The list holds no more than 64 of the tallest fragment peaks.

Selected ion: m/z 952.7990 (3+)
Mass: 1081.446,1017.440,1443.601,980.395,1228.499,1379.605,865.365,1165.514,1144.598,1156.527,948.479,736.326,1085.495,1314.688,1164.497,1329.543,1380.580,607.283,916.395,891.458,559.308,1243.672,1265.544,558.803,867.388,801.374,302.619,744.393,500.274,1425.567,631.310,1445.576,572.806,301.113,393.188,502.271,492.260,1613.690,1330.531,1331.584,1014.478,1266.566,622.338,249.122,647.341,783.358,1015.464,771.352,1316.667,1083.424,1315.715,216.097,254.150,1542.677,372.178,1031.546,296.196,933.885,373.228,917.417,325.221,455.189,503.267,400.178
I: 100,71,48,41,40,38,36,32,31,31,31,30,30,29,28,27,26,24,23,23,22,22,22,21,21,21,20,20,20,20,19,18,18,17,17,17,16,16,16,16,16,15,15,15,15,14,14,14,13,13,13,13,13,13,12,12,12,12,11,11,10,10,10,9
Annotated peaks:
393.19 → y3
492.26 → y4
607.28 → y5
736.33 → y6
865.37 → y7
980.40 → y8
1081.45 → y9
1228.50 → y10
1329.54 → y11
1443.60 → y12
1542.68 → y13
1613.69 → y14
373.23 → b3
502.27 → b4
631.31 → b5
744.39 → b6
891.46 → b7
948.48 → b8
1144.60 → b10
572.81 → b10^2+
1243.67 → b11
622.34 → b11^2+
1314.69 → b12
801.37 → y7-CH4SO
916.40 → y8-CH4SO
1017.44 → y9-CH4SO
1379.61 → y12-CH4SO
1425.57 → y12-H2O
216.10 → internal-NT
249.12 → internal-TF
254.15 → internal-GPV
296.20 → internal-PVV
372.18 → internal-EEI
ID: LMKEEIFGPVVAVNTFTDEEDVM[Oxidation]AR - 99%
PTMs: oxidation on M23 | Formula: C125H198N30O42S2 | Intensity explained: 62% | Bond coverage: 19 of 24 | Protein match: aldehyde dehydrogenase (NAD(+)) (ASPBRDRAFT_33923, A0A1L9U790) | Taxon: Aspergillus brasiliensis | Precursor neutral mass: 2855.375 Da
Likely co-fragmented peptide: ANDVELELVQTESNSAAAFNQSAEYR, 3+, precursor 952.78. Ions: b3 301.11, b4 400.18, b7 771.35, y7 867.39, y9 1085.50, y10 1156.53

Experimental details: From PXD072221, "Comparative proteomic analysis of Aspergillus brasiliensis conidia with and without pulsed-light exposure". Sample species: Aspergillus brasiliensis CBS 101740. The peptides result from digestion with trypsin. The experiment used Q Exactive HF as its mass spectrometer.